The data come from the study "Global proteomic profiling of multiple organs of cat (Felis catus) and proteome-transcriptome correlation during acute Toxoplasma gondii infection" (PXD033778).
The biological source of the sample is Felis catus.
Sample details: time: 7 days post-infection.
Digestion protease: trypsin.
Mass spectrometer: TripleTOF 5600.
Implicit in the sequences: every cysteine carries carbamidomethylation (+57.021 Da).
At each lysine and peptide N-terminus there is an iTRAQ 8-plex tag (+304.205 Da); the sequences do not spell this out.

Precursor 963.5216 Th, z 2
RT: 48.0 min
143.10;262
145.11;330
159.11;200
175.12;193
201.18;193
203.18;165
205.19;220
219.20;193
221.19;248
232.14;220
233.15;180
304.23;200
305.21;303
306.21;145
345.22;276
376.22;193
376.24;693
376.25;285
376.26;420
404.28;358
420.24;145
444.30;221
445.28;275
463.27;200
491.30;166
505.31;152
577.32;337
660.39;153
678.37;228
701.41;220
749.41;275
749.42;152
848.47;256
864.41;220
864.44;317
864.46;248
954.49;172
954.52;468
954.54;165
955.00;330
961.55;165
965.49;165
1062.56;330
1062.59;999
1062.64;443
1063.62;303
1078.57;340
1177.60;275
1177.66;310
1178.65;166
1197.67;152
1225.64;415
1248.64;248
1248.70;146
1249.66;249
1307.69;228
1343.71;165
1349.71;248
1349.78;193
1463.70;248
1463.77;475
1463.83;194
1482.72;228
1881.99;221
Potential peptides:
1. ASNTADTLFQEVLGR, very high, 99%
Error: +6.5 ppm | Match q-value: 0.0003 | Protein: Exocyst complex component 2 (EXOC2, A0ABI8A8Z5) | Organism: Felis catus | Stretches of unproven order: Q10-E11
Ions assigned:
175.12 y(1)
232.14 y(2)
305.21 cleaved tag
345.22 y(3)
376.25 b(1)
444.30 y(4)
463.27 b(2)
577.32 b(3)
678.37 b(4)
749.41 b(5)
848.47 y(7)
864.44 b(6)
954.52 prec-18^2
955.00 prec-17^2
961.55 y(8)
965.49 b(7)
1062.59 y(9)
1078.57 b(8)
1177.60 y(10)
1225.64 b(9)
1248.64 y(11)
1349.71 y(12)
1463.77 y(13)
1482.72 b(11)